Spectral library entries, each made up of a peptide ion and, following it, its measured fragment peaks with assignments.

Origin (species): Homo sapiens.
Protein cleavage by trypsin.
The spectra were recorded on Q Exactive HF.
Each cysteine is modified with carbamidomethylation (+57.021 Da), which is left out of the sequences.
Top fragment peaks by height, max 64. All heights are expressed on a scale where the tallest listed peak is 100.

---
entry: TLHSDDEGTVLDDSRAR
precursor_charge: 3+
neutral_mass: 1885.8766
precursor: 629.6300
m_z: [110.07,129.10,143.12,147.11,156.08,175.12,187.14,209.64,225.10,245.15,274.19,288.21,302.66,305.97,352.20,356.22,489.29,545.29,549.23,552.26,558.26,604.31,609.81,667.33,667.82,724.84,759.34,759.85,768.35,806.91,836.88,902.50,1015.59]
intensity: [100.0,21.5,31.3,5.8,6.6,26.7,44.5,6.7,8.0,29.0,25.7,5.5,9.4,5.4,11.9,5.4,8.1,22.9,4.8,29.1,56.2,7.1,35.8,12.3,8.6,8.9,6.4,7.5,88.0,7.0,12.2,10.1,9.6]
annotation: ["immonium H",null,null,null,null,"y1","a2",null,"int(HS)","y4²⁺",null,null,"y5²⁺",null,"b3",null,"y4","y10²⁺",null,null,"y15³⁺","y5","y11²⁺","y12²⁺",null,"y13²⁺","y14-H2O²⁺","y14-NH3²⁺","y14²⁺",null,"y15²⁺",null,null]
Confidence: 90%

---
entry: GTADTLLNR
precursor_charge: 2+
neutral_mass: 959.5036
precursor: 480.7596
m_z: [110.07,113.07,120.08,129.10,130.09,131.08,136.08,141.07,145.10,147.11,157.13,158.09,159.08,159.09,159.11,167.08,175.12,185.17,187.07,187.11,187.14,199.16,199.18,209.02,212.10,213.16,215.14,227.18,240.10,243.13,253.09,256.13,272.13,274.19,288.12,289.16,315.17,332.19,383.19,385.22,401.20,402.25,404.25,444.23,476.29,478.24,483.22,515.33,518.26,587.32,616.38,633.29,648.31,713.40,715.38,731.40,732.40,733.39,746.37,747.37,773.41,784.43,802.44,846.46]
intensity: [28.7,19.4,19.5,67.8,21.8,46.0,17.6,53.3,6.0,23.8,5.8,6.7,60.9,6.6,49.9,13.7,54.8,26.3,6.3,19.7,17.2,6.1,100.0,5.8,28.8,5.9,13.9,24.7,5.3,6.7,5.8,7.4,8.1,5.5,7.0,18.3,9.0,5.2,5.4,5.9,5.5,58.7,5.0,5.5,5.5,15.1,4.9,41.8,5.1,19.4,91.8,5.4,18.0,14.5,6.5,76.7,31.2,61.8,7.4,31.6,20.7,14.6,64.2,19.9]
annotation: [null,null,null,null,null,"a2",null,"b2-H2O",null,null,null,"y1-NH3","b2",null,null,null,"y1",null,"int(AD)",null,"int(TL-CO)",null,"int(LL-CO)",null,"b3-H2O",null,"int(TL)","int(LL)",null,null,null,null,"y2-NH3",null,"int(TAD)","y2",null,null,null,"y3-NH3","int(ADTL)","y3",null,null,null,null,null,"y4",null,null,"y5",null,null,"y6-H2O",null,"y6",null,null,null,null,null,"y7-H2O","y7",null]
Confidence: 99%

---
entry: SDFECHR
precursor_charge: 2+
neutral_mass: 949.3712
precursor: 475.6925
m_z: [102.06,103.05,110.07,112.09,115.05,116.07,117.29,120.08,129.10,130.09,131.08,133.11,147.11,157.06,158.09,159.08,175.07,175.12,203.07,208.83,218.15,231.93,235.11,236.61,240.13,249.12,258.15,263.11,277.12,292.12,295.15,298.10,301.13,304.13,312.18,329.18,332.12,350.14,356.65,374.66,383.20,432.18,437.16,442.28,447.23,455.19,467.23,472.21,566.22,583.24,601.25,628.34,748.19,748.32,863.34]
intensity: [2.3,2.2,18.7,2.2,9.2,1.7,2.6,100.0,31.5,3.4,6.4,1.8,8.5,38.3,2.2,2.3,22.7,42.8,23.6,3.0,13.0,1.7,15.2,3.4,12.3,13.9,9.8,2.7,7.6,7.0,3.4,3.7,2.9,2.9,15.7,2.1,2.6,3.3,2.5,23.4,9.1,3.7,2.3,7.2,6.8,3.7,2.5,53.2,2.6,8.8,61.4,8.0,2.6,39.6,4.1]
annotation: ["immonium E",null,"immonium H","immonium R-NH3",null,null,null,"immonium F",null,null,null,null,null,null,"y1-NH3",null,"a2","y1","b2",null,null,null,"int(DF-CO)",null,null,"int(FE-CO)",null,"int(DF)","int(FE)","y4-H2O²⁺","y2-NH3","int(CH)","y4²⁺",null,"y2",null,"b3-H2O","b3",null,"y5²⁺",null,"y6²⁺",null,null,null,"y3-NH3",null,"y3",null,"y4-H2O","y4",null,null,"y5",null]
Confidence: 99%

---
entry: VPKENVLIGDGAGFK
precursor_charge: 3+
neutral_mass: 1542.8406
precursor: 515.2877
m_z: [120.08,129.10,147.11,169.13,173.13,175.12,185.09,199.18,208.62,217.13,226.16,245.13,272.17,294.18,301.12,305.16,314.15,318.69,320.19,327.20,332.16,334.19,351.20,354.23,368.23,376.74,392.74,393.24,400.18,432.76,433.26,441.27,441.77,468.27,479.26,485.30,506.30,506.80,540.32,551.29,567.34,568.31,584.36,585.37,594.29,628.38,636.37,651.31,653.40,667.38,680.43,681.40,698.44,725.45,764.39,767.46,768.46,780.46,784.48,785.48,865.50,873.50,877.47,882.53]
intensity: [28.6,17.3,8.2,2.7,2.2,9.1,7.1,6.3,2.7,13.8,3.8,11.4,6.7,9.4,2.5,3.0,3.6,8.6,16.2,3.3,6.7,2.8,13.5,8.1,2.1,11.4,2.7,8.0,2.5,12.1,14.0,22.1,100.0,3.8,22.2,8.2,10.1,12.3,8.1,2.9,8.4,21.0,8.4,12.1,6.8,2.6,8.8,51.3,7.8,27.4,2.6,12.9,5.9,3.2,32.5,3.2,11.9,13.0,4.1,19.3,2.5,6.6,2.8,3.9]
annotation: ["immonium F","y1-H2O","y1","a2",null,null,null,null,null,null,null,null,null,"y2","int(GDGA)",null,null,null,null,"int(NVL)",null,"b6²⁺","y3",null,null,null,null,null,null,null,null,null,null,null,"y5",null,null,null,"a5","b5-NH3",null,"b5",null,null,"y6",null,null,"y7",null,"b6",null,null,null,null,"y8",null,null,"b7",null,null,null,null,"y9",null]
Confidence: 99%

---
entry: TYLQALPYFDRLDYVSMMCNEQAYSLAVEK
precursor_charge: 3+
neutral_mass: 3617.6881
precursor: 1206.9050
m_z: [129.10,130.09,136.08,147.11,200.10,237.12,240.13,242.15,258.15,265.12,268.17,276.15,313.19,318.15,360.19,375.22,378.20,379.20,396.23,405.21,431.23,446.20,446.26,447.19,449.24,476.25,488.25,506.26,542.26,549.31,559.28,562.32,577.30,646.38,662.38,672.37,690.38,809.45,810.44,880.48,907.44,1008.53,1070.48,1137.58,1141.57,1169.55,1204.56,1238.58,1251.61,1256.60,1387.62,1388.66,1411.65,1456.65,1457.14,1465.15,1465.65,1522.19,1522.67,1542.67,1558.23,1596.77,1760.80,1761.76]
intensity: [6.2,4.7,24.4,17.2,14.4,100.0,5.1,39.7,24.8,93.5,4.7,22.8,45.6,5.7,16.3,31.1,21.2,6.5,5.6,16.8,12.5,4.8,43.8,6.2,14.0,5.7,5.5,16.6,10.3,4.8,22.6,5.0,31.8,40.6,4.6,13.2,11.4,27.9,11.2,21.5,28.2,16.3,12.9,5.6,4.6,16.7,5.6,5.6,10.7,5.4,5.6,5.2,15.4,5.2,11.2,35.6,72.9,12.9,9.4,6.2,4.8,5.3,5.9,4.9]
annotation: ["y1-H2O","y1-NH3","immonium Y","y1","int(QA)","a2",null,"int(LQ)","y2-H2O","b2",null,"y2","int(LQA)","int(VSM)","b3-H2O","y3","b3",null,null,"int(YLQ)",null,null,"y4",null,null,"int(YLQA)","b4-H2O","b4",null,null,null,null,"b5","y6","a6","b6-H2O","b6","y7",null,"y8",null,"y9",null,"y10",null,null,null,null,"y11",null,null,null,"y12","y24-NH3²⁺",null,"y24²⁺","y24²⁺ iso1","b25-NH3²⁺",null,"y13",null,null,"y15",null]
Confidence: 99%